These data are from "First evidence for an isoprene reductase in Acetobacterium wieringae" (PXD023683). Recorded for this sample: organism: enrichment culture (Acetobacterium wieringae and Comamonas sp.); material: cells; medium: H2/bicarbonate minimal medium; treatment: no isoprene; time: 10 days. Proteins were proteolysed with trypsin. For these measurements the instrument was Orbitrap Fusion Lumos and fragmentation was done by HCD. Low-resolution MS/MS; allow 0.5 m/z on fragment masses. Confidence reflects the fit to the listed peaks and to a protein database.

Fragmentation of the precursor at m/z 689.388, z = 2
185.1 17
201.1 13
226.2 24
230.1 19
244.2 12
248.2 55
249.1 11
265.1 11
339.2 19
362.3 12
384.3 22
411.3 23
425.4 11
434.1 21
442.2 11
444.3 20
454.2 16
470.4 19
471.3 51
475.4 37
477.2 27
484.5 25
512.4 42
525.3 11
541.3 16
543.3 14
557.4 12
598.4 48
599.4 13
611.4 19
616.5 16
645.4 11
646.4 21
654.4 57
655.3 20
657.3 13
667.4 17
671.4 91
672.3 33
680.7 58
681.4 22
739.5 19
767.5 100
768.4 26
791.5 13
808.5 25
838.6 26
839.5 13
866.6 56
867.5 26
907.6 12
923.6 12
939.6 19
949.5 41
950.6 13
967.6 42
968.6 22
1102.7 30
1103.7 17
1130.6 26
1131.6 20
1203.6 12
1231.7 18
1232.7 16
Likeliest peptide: REISPAIVTYTK
P(correct): 0.95
Next best: none close
PTMs: none; Elemental formula: C62H104N16O19; Theoretical neutral mass: 1376.7664 Da; Bonds covered: 6 of 11; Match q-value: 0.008; Measured neutral mass: 1376.761 Da; Residues whose order the peaks leave open: R1-A6
Peak annotations: b7 at 767.5, prec-H2O 2+ at 680.7, b6 at 654.4, b8 at 866.6, y2 at 248.2, b9 at 967.6, y4 at 512.4, b9-H2O at 949.5, b8 isotope at 867.5, b10 at 1130.6, b7 isotope at 768.4, b9 2+ at 484.5, y3 at 411.3, b9 isotope at 968.6, b6 isotope at 655.3, b10 isotope at 1131.6, y5 at 611.4, y2-H2O at 230.1, a9 at 939.6, a7 at 739.5, b11 at 1231.7, b11 isotope at 1232.7, b11 2+ at 616.5